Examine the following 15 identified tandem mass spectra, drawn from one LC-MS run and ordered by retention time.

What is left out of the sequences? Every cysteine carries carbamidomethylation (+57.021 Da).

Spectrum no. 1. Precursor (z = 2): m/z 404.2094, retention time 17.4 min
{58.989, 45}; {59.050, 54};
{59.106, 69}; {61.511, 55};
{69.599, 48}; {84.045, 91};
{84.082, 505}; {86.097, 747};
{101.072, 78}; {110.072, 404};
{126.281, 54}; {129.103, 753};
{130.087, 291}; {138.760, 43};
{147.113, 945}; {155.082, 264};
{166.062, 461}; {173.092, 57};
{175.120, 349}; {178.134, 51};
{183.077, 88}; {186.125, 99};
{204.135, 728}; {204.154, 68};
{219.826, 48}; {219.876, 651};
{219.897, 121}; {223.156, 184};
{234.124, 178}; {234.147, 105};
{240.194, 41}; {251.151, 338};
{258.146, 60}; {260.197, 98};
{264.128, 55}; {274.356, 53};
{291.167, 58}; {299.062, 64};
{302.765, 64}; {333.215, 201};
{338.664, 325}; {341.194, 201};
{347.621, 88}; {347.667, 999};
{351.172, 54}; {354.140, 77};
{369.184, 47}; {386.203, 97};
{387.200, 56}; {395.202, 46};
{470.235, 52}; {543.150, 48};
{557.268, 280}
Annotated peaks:
y1: 147.113
y2: 204.135
y3: 341.194
y4: 470.235
y5: 557.268
y6 2+: 347.667
b2: 251.151
y1-H2O: 129.103
y1-NH3: 130.087
y2-H2O: 186.125
y6-H2O 2+: 338.664
a2: 223.156
prec-H2O 2+: 395.202
int. HSE: 354.140
immonium E-H2O: 84.045
immonium K-NH3: 84.082
immonium L/I: 86.097
immonium H: 110.072
Potential peptides: {"IHSEHGK": 0.99}

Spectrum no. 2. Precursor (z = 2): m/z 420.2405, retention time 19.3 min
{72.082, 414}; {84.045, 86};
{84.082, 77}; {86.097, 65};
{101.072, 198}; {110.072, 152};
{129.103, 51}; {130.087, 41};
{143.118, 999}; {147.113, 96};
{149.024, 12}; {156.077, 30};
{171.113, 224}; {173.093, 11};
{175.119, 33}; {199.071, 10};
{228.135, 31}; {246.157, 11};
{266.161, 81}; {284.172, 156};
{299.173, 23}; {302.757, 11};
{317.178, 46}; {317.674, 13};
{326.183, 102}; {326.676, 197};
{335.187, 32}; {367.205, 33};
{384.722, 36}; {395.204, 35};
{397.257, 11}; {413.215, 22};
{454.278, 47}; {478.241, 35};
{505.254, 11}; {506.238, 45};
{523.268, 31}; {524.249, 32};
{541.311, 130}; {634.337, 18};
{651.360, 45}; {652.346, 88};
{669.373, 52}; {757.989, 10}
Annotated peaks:
y1: 147.113
y2: 284.172
y3: 397.257
y4: 454.278
y5: 541.311
y6: 669.373
y6 2+: 335.187
y7 2+: 384.722
b2: 171.113
b3: 299.173
y1-H2O: 129.103
y1-NH3: 130.087
y2-H2O: 266.161
y6-H2O: 651.360
y6-NH3: 652.346
y6-H2O 2+: 326.183
y6-NH3 2+: 326.676
a2: 143.118
int. VQ: 228.135
int. SGLH: 395.204
immonium V: 72.082
immonium Q-NH3: 84.045
immonium K-NH3: 84.082
immonium L/I: 86.097
immonium Q: 101.072
immonium H: 110.072
Potential peptides: {"AVQSGLHK": 0.99}

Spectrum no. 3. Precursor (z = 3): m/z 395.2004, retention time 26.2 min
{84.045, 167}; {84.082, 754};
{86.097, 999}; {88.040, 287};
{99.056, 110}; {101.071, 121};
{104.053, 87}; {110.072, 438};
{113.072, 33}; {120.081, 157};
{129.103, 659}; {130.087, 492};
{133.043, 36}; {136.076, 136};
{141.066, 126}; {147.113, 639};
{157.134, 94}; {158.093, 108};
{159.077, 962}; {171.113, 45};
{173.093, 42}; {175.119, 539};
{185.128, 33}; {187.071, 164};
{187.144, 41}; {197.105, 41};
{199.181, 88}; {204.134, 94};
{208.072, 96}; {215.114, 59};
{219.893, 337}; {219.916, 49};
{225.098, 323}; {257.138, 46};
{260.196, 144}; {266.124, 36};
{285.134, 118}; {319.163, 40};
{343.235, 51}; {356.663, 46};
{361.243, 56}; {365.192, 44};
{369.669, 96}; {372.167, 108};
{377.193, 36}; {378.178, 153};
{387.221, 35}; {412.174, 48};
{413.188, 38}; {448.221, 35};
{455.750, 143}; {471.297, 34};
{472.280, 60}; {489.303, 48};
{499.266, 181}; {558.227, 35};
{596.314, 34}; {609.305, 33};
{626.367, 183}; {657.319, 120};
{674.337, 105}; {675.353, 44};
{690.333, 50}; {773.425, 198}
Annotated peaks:
y1: 147.113
y2: 260.196
y3: 361.243
y4: 489.303
y5: 626.367
y6: 773.425
y6 2+: 387.221
y7 2+: 455.750
y8 2+: 499.266
b2: 187.071
b5: 558.227
b7 2+: 412.174
y1-H2O: 129.103
y1-NH3: 130.087
y3-H2O: 343.235
y4-H2O: 471.297
y4-NH3: 472.280
a1: 88.040
a2: 159.077
int. SH-CO: 197.105
int. SH: 225.098
int. HF-CO: 257.138
int. HQ: 266.124
int. HF: 285.134
int. SHF: 372.167
immonium Q-NH3: 84.045
immonium K-NH3: 84.082
immonium L/I: 86.097
immonium Q: 101.071
immonium H: 110.072
immonium F: 120.081
Potential peptides: {"DASHFHQTLK": 0.99}

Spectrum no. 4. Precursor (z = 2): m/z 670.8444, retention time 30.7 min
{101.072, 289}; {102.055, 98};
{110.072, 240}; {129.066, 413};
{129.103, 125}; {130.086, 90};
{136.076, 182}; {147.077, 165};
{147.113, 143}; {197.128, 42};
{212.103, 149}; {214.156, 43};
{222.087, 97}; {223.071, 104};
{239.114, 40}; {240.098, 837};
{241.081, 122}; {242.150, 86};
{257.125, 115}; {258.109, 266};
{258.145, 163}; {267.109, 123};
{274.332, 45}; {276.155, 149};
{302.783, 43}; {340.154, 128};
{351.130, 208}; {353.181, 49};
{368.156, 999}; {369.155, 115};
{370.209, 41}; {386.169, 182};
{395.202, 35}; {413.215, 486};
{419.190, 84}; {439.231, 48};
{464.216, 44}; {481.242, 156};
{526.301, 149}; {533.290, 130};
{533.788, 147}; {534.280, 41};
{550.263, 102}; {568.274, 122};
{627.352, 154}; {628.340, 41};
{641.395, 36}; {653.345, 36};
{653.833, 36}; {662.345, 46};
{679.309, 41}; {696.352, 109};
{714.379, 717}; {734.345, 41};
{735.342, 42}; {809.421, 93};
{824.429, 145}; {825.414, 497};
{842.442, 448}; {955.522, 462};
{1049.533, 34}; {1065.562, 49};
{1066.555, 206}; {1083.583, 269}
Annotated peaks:
y1: 147.113
y2: 276.155
y3: 413.215
y4: 526.301
y5: 627.352
y6: 714.379
y7: 842.442
y8: 955.522
y9: 1083.583
b2: 258.109
b3: 386.169
y1-H2O: 129.103
y1-NH3: 130.086
y2-H2O: 258.145
y3-H2O: 395.202
y7-H2O: 824.429
y7-NH3: 825.414
y9-H2O: 1065.562
y9-NH3: 1066.555
y9-H2O 2+: 533.290
y9-NH3 2+: 533.788
b2-H2O: 240.098
b2-NH3: 241.081
b3-H2O: 368.156
b4-H2O: 481.242
a1: 102.055
int. QL-CO: 214.156
int. HE-CO: 239.114
int. QL: 242.150
int. QQ: 257.125
int. HE: 267.109
int. QQL: 370.209
int. STLH: 439.231
immonium Q: 101.072
immonium H: 110.072
Potential peptides: {"EQQLQSTLHEK": 0.99}

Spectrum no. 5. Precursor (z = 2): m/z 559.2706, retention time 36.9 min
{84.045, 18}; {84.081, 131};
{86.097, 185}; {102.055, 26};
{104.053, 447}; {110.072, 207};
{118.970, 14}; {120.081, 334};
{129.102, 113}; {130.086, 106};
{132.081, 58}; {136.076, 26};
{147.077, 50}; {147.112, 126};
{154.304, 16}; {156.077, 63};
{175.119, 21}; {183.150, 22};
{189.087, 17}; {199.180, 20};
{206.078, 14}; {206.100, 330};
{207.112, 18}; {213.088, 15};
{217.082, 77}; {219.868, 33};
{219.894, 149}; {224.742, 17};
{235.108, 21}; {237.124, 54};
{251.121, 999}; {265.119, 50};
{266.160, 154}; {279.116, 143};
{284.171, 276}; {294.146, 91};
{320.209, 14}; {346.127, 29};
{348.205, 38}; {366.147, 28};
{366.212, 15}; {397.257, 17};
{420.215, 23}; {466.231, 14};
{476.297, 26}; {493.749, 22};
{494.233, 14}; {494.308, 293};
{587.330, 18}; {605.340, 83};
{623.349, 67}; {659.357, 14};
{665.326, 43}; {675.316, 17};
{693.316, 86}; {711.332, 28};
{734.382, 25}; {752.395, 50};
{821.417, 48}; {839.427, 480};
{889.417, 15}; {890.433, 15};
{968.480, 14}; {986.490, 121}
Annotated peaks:
y1: 147.112
y2: 284.171
y3: 397.257
y4: 494.308
y5: 623.349
y6: 752.395
y7: 839.427
y7 2+: 420.215
y8: 986.490
y8 2+: 493.749
b2: 279.116
b3: 366.147
y1-H2O: 129.102
y1-NH3: 130.086
y2-H2O: 266.160
y4-H2O: 476.297
y5-H2O: 605.340
y6-H2O: 734.382
y7-H2O: 821.417
y8-H2O: 968.480
a2: 251.121
int. SE-CO: 189.087
int. FS-CO: 207.112
int. SE: 217.082
int. FS: 235.108
int. PIH: 348.205
immonium E-H2O: 84.045
immonium K-NH3: 84.081
immonium L/I: 86.097
immonium E: 102.055
immonium M: 104.053
immonium H: 110.072
immonium F: 120.081
Potential peptides: {"MFSEEPIHK": 0.99}

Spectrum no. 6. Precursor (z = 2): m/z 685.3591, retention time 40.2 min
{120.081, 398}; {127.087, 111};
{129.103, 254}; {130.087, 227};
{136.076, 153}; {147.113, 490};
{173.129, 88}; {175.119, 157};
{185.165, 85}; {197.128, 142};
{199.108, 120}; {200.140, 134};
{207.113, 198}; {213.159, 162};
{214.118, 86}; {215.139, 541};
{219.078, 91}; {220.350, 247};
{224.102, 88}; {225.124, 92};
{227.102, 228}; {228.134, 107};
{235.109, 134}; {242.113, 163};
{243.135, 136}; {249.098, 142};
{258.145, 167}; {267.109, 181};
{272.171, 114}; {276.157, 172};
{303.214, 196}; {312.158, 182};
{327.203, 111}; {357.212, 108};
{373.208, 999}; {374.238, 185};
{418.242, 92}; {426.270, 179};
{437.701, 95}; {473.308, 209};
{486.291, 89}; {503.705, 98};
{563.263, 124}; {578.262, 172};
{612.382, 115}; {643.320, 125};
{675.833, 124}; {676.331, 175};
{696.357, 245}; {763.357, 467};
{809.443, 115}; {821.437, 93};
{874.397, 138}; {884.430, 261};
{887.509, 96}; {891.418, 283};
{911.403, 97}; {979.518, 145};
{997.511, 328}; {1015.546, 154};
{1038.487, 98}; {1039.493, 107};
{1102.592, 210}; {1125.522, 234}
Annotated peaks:
y1: 147.113
y2: 276.157
y3: 373.208
y4: 486.291
y7: 821.437
b3: 242.113
b9: 884.430
b10: 997.511
y1-H2O: 129.103
y1-NH3: 130.087
y2-H2O: 258.145
b3-H2O: 224.102
a2: 127.087
a3: 214.118
immonium Y: 136.076
Potential peptides: {"GPSLGHTAYIPEK": 0.99}
Likely co-fragmented peptide: ELSFQSEEDRK (2+, m/z 684.33): b2 243.135, y2 303.214, y3 418.242, y5 676.331, y6 763.357, y7 891.418, y8 1038.487, y9 1125.522

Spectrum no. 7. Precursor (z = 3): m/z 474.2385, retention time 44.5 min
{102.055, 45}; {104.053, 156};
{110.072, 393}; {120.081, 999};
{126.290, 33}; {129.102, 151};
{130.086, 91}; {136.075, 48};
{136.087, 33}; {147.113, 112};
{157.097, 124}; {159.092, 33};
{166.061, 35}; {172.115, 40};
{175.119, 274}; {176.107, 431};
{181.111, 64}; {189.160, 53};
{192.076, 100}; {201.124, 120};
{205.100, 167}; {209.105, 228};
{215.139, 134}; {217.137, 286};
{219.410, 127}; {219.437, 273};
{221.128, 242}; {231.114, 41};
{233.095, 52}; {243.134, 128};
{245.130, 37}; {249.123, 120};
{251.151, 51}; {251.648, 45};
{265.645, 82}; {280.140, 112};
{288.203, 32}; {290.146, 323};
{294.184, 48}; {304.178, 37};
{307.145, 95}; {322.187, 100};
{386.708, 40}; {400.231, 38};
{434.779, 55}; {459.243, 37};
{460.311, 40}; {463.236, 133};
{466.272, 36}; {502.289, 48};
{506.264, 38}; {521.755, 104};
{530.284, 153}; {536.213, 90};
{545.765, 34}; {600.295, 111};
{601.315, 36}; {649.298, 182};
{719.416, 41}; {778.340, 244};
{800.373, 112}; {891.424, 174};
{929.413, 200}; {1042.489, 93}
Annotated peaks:
y1: 175.119
y2: 290.146
y4: 536.213
y5: 649.298
y6: 778.340
y7: 891.424
b2: 209.105
b3: 280.140
b5: 530.284
b5 2+: 265.645
b6 2+: 322.187
b7 2+: 386.708
a2: 181.111
a5: 502.289
int. HALH: 459.243
immonium E: 102.055
immonium M: 104.053
immonium H: 110.072
Potential peptides: {"AHALHIELMDDR": 0.99}
Likely co-fragmented peptide: FTMLEEAHGVCK (3+, m/z 474.56): y1 147.113, b2 249.123, y2 307.145, y4 463.236, y5 600.295, y7 800.373, y8 929.413

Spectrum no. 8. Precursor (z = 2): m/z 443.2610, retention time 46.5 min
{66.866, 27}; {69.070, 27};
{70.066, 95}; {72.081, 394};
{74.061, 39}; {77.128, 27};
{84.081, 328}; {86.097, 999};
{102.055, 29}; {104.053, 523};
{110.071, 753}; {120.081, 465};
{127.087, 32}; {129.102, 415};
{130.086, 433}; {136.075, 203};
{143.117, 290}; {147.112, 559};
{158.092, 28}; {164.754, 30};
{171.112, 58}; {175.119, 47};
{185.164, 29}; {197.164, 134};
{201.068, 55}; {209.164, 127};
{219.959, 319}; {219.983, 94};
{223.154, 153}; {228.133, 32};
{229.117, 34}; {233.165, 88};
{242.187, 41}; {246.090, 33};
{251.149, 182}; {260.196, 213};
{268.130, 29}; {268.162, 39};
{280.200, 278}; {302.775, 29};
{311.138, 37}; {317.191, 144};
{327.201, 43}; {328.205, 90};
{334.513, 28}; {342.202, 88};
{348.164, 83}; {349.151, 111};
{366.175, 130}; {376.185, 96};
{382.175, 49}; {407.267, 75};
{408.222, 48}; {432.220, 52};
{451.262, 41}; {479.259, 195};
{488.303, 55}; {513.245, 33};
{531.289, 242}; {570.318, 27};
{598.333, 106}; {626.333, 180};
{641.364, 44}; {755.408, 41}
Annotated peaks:
y1: 147.112
y2: 260.196
y3: 407.267
b2: 251.149
b3: 366.175
b4: 479.259
b5: 626.333
y1-H2O: 129.102
y1-NH3: 130.086
y2-H2O: 242.187
b3-H2O: 348.164
a2: 223.154
a4: 451.262
a5: 598.333
int. LD: 229.117
int. LDL: 342.202
int. DLF: 376.185
immonium K-NH3: 84.081
immonium L/I: 86.097
immonium H: 110.071
immonium F: 120.081
Potential peptides: {"HLDLFIK": 0.90}

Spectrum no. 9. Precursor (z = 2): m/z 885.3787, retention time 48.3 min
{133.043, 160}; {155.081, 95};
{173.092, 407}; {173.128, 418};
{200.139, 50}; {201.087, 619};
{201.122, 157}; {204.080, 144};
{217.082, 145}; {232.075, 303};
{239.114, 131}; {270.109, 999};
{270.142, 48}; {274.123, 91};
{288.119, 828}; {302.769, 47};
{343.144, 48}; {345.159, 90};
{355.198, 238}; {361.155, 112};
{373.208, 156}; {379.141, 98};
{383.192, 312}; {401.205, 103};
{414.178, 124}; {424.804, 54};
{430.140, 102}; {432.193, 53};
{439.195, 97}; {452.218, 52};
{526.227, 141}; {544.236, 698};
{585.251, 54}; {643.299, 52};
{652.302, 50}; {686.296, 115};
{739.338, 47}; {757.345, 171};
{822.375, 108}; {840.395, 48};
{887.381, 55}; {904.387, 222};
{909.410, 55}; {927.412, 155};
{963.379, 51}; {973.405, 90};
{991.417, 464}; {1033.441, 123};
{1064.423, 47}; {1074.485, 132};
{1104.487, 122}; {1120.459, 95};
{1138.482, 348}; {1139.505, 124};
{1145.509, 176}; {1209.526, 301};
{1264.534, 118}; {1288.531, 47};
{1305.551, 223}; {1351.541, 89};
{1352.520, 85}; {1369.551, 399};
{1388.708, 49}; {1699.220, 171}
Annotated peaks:
y5: 544.236
y6: 643.299
y7: 757.345
y8: 904.387
y9: 991.417
y10: 1138.482
y11: 1209.526
y12: 1369.551
b2: 201.087
b3: 288.119
b4: 401.205
y2-H2O: 217.082
y5-H2O: 526.227
y7-H2O: 739.338
y9-CH4SO: 927.412
y9-H2O: 973.405
y10-CH4SO: 1074.485
y12-CH4SO: 1305.551
y12-H2O: 1351.541
y12-NH3: 1352.520
b3-H2O: 270.109
b4-H2O: 383.192
a2: 173.092
a4: 373.208
int. SI-CO: 173.128
int. SI: 201.122
int. CA-CO: 204.080
int. CA: 232.075
int. HT: 239.114
int. IC: 274.123
int. SIC-H2O: 343.144
int. ICA: 345.159
int. SIC: 361.155
int. CAF: 379.141
int. SICA: 432.193
int. HTAE: 439.195
immonium C(cam): 133.043
Potential peptides: {"AESICAFSM(ox)NVHTAES": 0.99}

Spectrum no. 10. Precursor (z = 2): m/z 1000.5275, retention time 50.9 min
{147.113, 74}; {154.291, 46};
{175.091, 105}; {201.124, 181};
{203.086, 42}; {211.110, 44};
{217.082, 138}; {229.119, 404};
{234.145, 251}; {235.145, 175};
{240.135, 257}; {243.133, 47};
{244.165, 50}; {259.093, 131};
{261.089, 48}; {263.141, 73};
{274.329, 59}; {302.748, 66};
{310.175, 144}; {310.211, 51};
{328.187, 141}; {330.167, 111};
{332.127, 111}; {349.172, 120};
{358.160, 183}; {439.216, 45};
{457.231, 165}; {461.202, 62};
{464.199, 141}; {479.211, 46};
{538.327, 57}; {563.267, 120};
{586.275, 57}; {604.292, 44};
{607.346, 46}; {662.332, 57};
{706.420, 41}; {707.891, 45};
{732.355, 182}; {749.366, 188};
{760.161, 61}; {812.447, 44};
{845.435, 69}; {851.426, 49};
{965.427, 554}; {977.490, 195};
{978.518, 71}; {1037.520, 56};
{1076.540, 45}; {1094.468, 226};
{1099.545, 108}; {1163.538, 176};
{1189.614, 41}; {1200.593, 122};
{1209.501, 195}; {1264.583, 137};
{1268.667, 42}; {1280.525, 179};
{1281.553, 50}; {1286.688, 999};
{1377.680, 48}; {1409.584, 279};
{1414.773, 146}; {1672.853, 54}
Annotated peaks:
y1: 147.113
y2: 234.145
y3: 349.172
y4: 464.199
y5: 563.267
y6: 662.332
y7: 749.366
y9: 977.490
y10: 1076.540
y11: 1189.614
y12: 1286.688
y13: 1414.773
y13 2+: 707.891
y15: 1672.853
b2: 229.119
b3: 328.187
b4: 457.231
b5: 586.275
y7-NH3: 732.355
y12-H2O: 1268.667
b2-H2O: 211.110
b3-H2O: 310.175
b4-H2O: 439.216
a2: 201.124
int. EE: 259.093
int. PIV: 310.211
int. VEE: 358.160
int. PIVEV: 538.327
Potential peptides: {"EVVEEKPIVEVSVVDDSK": 0.99}

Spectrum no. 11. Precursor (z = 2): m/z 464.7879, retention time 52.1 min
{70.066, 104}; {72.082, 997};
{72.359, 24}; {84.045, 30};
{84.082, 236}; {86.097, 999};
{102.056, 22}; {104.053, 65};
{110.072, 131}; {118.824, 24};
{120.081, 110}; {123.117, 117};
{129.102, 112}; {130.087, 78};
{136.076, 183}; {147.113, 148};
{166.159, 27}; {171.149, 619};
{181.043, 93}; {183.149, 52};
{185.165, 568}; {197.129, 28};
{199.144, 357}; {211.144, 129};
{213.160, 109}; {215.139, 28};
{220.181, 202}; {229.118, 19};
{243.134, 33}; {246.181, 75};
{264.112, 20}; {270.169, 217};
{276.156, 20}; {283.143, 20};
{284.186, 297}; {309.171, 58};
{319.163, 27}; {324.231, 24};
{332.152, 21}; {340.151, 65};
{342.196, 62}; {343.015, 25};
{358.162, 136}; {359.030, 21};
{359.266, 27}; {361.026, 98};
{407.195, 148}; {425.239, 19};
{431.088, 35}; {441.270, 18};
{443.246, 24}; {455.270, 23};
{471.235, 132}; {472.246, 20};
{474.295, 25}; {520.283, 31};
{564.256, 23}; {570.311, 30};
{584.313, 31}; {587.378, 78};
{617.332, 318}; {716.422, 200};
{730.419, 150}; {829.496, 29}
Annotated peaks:
y1: 147.113
y2: 246.181
y3: 359.266
y4: 474.295
y5: 587.378
y6: 716.422
y7: 829.496
b2: 213.160
b3: 342.196
b5: 570.311
y1-H2O: 129.102
y1-NH3: 130.087
a2: 185.165
int. IE-CO: 215.139
int. ID: 229.118
int. IE: 243.134
int. EID-H2O: 340.151
int. EID: 358.162
int. IDLV: 441.270
immonium V: 72.082
immonium E-H2O: 84.045
immonium K-NH3: 84.082
immonium L/I: 86.097
immonium E: 102.056
Potential peptides: {"VIEIDLVK": 0.99}
Likely co-fragmented peptide: VVLPLMEK (2+, m/z 464.78): b2 199.144, y2 276.156, y3 407.195, y4 520.283, y5 617.332, y6 730.419

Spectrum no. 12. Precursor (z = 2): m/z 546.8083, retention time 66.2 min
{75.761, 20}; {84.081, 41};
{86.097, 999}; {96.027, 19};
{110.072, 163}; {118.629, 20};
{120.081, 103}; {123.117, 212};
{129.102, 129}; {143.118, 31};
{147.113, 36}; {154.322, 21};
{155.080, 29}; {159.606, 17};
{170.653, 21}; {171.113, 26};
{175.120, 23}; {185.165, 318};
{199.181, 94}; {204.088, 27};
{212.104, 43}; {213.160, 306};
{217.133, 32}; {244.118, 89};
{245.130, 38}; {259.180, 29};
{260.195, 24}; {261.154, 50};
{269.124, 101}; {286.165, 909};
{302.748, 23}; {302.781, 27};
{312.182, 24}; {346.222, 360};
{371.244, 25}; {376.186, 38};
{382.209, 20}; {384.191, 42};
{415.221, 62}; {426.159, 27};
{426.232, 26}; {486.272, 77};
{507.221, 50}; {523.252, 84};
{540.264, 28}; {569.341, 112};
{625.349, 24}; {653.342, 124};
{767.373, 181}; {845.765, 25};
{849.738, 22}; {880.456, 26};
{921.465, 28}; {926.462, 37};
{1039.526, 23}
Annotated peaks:
y1: 147.113
y2: 261.154
y3: 376.186
y4: 523.252
y6: 767.373
y6 2+: 384.191
y7: 880.456
b2: 213.160
y1-H2O: 129.102
a2: 185.165
int. PFFD: 507.221
immonium K-NH3: 84.081
immonium L/I: 86.097
immonium F: 120.081
Potential peptides: {"VLLPFFDNK": 0.99}

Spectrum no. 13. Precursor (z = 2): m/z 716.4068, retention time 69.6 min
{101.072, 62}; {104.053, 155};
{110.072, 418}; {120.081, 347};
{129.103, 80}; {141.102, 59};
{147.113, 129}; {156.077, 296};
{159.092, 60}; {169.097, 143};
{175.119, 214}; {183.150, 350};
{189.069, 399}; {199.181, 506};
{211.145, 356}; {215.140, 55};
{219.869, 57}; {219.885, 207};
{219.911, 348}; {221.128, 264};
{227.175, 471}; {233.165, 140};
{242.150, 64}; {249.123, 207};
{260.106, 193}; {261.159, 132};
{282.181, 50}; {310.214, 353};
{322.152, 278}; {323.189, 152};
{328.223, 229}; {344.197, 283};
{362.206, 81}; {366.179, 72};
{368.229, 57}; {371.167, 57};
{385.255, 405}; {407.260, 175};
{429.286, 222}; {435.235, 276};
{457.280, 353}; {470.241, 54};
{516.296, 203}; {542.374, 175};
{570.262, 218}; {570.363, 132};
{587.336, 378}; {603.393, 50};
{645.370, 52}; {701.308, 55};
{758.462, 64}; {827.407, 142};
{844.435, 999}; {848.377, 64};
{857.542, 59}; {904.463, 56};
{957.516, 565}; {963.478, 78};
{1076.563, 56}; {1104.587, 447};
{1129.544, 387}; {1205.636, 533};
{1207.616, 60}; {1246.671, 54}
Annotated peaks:
y1: 175.119
y3: 385.255
y4: 516.296
y5: 587.336
y7: 844.435
y8: 957.516
y9: 1104.587
y10: 1205.636
b2: 227.175
b3: 328.223
y3-NH3: 368.229
y7-NH3: 827.407
b3-H2O: 310.214
b4-H2O: 457.280
b5-H2O: 570.363
a2: 199.181
int. PL-CO: 183.150
int. PL: 211.145
int. LT: 215.140
int. TF-CO: 221.128
int. FI-CO: 233.165
int. IQ: 242.150
int. TF: 249.123
int. FI: 261.159
int. LTF-H2O: 344.197
int. LTF: 362.206
immonium Q: 101.072
immonium M: 104.053
immonium F: 120.081
Potential peptides: {"LLTFIQEAMPLR": 0.99}

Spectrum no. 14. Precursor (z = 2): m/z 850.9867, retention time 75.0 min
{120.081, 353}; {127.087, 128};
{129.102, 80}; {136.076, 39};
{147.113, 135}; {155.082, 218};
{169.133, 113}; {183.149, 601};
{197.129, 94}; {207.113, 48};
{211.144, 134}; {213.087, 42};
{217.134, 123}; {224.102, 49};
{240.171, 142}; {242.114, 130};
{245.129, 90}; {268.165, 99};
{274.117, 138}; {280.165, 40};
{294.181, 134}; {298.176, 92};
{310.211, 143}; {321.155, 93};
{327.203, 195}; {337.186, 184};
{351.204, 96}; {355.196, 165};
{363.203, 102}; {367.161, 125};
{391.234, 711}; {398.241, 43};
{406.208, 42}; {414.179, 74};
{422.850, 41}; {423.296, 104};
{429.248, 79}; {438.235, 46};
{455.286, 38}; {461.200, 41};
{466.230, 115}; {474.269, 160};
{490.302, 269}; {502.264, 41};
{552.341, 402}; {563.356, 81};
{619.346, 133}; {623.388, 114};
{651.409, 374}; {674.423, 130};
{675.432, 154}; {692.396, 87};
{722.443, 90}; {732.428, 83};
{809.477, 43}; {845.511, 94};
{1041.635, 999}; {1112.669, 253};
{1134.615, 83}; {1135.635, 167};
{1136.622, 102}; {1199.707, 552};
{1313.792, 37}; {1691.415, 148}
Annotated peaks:
y1: 147.113
y2: 294.181
y3: 391.234
y4: 490.302
y5: 619.346
y6: 732.428
y7: 845.511
y9: 1041.635
y10: 1112.669
y11: 1199.707
b5: 502.264
y1-H2O: 129.102
b3-H2O: 274.117
a2: 207.113
a5: 474.269
int. SGP-H2O: 224.102
int. SGP: 242.114
int. GPI: 268.165
int. PIS-H2O: 280.165
int. PIS: 298.176
int. PVL: 310.211
int. SGPI: 355.196
int. PVLL: 423.296
int. VLLE: 455.286
int. PVLLE: 552.341
int. PVLLEV: 651.409
immonium F: 120.081
Potential peptides: {"FSGPISAPVLLEVPFK": 0.99}

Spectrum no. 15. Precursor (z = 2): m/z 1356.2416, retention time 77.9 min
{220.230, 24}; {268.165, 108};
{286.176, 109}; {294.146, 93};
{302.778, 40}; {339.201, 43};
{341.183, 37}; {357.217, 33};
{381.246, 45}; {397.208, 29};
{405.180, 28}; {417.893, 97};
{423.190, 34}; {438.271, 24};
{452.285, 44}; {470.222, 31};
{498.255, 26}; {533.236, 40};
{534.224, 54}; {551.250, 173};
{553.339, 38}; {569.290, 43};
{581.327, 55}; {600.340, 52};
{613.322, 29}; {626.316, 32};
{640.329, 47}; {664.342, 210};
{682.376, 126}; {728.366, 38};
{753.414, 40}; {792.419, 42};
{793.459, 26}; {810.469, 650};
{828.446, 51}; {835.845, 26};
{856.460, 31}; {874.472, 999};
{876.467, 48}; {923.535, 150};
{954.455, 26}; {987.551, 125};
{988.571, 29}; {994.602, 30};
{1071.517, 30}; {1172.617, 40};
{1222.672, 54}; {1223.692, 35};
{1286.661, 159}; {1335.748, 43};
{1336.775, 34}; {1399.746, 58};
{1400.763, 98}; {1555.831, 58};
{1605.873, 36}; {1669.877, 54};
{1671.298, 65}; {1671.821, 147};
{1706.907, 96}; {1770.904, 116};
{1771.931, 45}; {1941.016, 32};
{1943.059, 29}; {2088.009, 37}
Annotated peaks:
y2: 294.146
y3: 423.190
y4: 551.250
y5: 664.342
y7: 874.472
y8: 987.551
y10: 1172.617
y11: 1286.661
y12: 1399.746
y14: 1555.831
y15: 1669.877
y16: 1770.904
y18: 1941.016
b3: 286.176
b9: 828.446
y3-H2O: 405.180
y4-H2O: 533.236
y4-NH3: 534.224
y7-CH4SO: 810.469
y7-H2O: 856.460
y11-CH4SO: 1222.672
y12-CH4SO: 1335.748
b3-H2O: 268.165
b4-H2O: 381.246
b5-H2O: 452.285
b6-H2O: 553.339
b7-H2O: 682.376
b8-H2O: 753.414
b10-H2O: 923.535
b18-H2O: 1706.907
int. PLLQE: 581.327
int. PLLQEM(ox): 728.366
Potential peptides: {"ALTIATEAGLTNGVINNALPLLQEM(ox)K": 0.99}

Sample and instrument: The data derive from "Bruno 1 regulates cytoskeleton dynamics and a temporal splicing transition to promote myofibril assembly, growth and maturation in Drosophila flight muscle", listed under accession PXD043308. Organism: Drosophila melanogaster. Cleaved with trypsin. Acquired on Q Exactive HF with HCD.